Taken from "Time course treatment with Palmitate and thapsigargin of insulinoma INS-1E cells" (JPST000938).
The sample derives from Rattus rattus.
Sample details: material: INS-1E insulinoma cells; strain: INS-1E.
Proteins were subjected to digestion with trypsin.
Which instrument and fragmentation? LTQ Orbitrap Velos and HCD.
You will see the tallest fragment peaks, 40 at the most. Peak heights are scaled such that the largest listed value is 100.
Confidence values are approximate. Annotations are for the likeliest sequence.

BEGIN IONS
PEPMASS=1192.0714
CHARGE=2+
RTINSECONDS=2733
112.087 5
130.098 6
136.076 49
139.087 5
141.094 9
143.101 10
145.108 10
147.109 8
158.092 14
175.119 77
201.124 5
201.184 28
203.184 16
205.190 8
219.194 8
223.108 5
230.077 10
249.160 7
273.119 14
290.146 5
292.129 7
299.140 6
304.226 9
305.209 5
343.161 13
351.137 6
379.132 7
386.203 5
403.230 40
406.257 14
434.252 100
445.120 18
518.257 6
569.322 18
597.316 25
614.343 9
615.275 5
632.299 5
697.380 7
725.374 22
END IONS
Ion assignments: imm(R-NH3) (112.087); imm(Y) (136.076); y1-NH3 (158.092); y1 (175.119); int ND (230.077); y2-NH3 (273.119); y2 (290.146); int YQ (292.129); whole tag (305.209); int LND (343.161); y3-NH3 (386.203); y3 (403.230); a1 (406.257); b1 (434.252); y4 (518.257); a2 (569.322); b2 (597.316); y5 (632.299); a3 (697.380); b3 (725.374)
Putative IDs:
* (itraq8)-EYQLNDSASYYLNDLDR 99%
Modifications: an iTRAQ 8-plex tag on the N-terminus; Calculated mass: 2382.1282 Da; Mass error: +0.0 ppm; Intensity explained: 70%; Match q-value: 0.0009; Protein: Guanine nucleotide-binding protein G(i) subunit alpha-3 (Gnai3, P08753); Position in protein: 145-161; Precursor neutral mass: 2382.128 Da; Order not fixed by the main ion series: L4-L12